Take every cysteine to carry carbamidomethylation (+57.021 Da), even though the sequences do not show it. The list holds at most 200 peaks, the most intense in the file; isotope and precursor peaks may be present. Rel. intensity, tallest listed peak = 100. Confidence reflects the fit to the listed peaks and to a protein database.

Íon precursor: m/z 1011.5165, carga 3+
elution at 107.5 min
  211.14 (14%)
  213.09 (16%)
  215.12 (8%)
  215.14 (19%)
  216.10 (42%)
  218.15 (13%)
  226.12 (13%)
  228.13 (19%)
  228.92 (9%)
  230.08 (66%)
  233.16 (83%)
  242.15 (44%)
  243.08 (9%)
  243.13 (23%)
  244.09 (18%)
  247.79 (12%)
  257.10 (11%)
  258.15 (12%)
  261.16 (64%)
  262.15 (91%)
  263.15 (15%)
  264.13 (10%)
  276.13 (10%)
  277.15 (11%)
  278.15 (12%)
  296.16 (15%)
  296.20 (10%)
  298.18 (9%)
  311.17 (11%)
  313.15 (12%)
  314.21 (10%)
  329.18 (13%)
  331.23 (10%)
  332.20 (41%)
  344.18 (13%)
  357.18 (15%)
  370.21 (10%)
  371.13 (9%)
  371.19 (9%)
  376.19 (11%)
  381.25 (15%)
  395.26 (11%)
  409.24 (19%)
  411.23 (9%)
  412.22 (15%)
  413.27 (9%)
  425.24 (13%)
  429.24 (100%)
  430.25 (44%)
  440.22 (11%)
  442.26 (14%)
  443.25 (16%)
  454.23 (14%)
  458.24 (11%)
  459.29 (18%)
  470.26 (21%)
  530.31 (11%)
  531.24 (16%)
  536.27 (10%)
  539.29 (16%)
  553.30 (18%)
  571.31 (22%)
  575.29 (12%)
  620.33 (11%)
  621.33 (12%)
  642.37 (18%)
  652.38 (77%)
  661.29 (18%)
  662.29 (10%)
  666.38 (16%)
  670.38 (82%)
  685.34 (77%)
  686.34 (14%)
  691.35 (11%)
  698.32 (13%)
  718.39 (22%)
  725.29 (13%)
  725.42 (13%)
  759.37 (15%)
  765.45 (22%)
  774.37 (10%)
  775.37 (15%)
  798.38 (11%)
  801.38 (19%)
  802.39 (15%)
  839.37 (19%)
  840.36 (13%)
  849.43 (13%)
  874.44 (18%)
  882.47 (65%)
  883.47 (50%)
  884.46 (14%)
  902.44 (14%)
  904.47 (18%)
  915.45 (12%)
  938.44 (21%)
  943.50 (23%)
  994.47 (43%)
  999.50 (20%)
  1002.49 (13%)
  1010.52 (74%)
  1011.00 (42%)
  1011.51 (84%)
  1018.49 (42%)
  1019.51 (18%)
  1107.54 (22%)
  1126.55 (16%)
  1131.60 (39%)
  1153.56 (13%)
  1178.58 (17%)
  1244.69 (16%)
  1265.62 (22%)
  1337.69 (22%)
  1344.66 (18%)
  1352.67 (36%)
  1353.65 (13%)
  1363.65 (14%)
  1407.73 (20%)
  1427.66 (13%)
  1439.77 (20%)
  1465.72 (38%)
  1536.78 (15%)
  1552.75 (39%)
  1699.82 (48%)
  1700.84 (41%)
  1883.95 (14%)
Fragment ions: y5 620.33; y6 +A 691.35; y8(2+) +SE 454.23; y9 +S 994.47; y10 +L 1107.54; y11 +A 1178.58; y12 +S 1265.62; y13 +S 1352.67; y14 +L 1465.72; y15 +S 1552.75; y16 +F 1699.82; y18 +AI 1883.95; b2 +FL 261.16; b3 +A 332.20; b10-18 1018.49; a2 233.16; p(3+) 1011.51; internal EAK-18 311.17; internal EAK 329.18; internal GQIA 370.21; y16 M+1 1700.84
Leading candidate: FLAAGNNYGQIAIFSLSSALSSEAKEESK
Probability: 99%
PTMs: none
Elemental formula: C134H210N34O46
Precursor mass error: +4.6 ppm
Bond coverage: 14 of 28
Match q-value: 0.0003
Protein's organism: Homo sapiens
Precursor neutral mass: 3031.528 Da
Order not shown by the fragments: F1-L2, A4-I11, A12-I13, S22-E23, K25-K29

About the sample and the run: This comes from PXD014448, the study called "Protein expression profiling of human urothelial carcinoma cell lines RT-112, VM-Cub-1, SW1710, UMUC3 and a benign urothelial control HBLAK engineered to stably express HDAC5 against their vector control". The sample derives from Homo sapiens. The protease used was trypsin. Mass spectrometer: Q Exactive. Fragmentation method: HCD.